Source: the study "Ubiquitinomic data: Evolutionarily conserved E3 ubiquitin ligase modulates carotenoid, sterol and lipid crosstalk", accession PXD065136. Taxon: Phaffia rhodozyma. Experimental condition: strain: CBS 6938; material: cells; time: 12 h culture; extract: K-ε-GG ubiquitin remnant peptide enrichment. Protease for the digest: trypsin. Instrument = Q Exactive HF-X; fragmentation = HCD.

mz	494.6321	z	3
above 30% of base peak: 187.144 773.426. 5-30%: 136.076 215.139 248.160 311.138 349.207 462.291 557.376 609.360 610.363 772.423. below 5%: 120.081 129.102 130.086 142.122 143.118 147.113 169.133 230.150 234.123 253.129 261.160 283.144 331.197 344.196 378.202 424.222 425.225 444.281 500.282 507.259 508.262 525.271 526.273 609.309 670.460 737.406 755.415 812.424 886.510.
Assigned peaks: 557.38: y5, 670.46: y6 +I, 500.28: b4, 812.42: b7 +PSQ, 283.14: b2-NH3
Sequence: K[GG]GLSPSQIGVILR, very likely
Chemical formula: C65H116N20O19; Precursor mass error: +1.3 ppm; Explained intensity: 5%; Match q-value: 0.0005; Protein: 40s ribosomal protein s13 (A0A0F7SIP2)
Likely interfering peptide: TLYFLTTK/2 at m/z 493.78, with 147.11: y1, 215.14: b2, 248.16: y2, 349.21: y3, 378.20: b3, 462.29: y4, 525.27: b4, 609.36: y5, 772.42: y6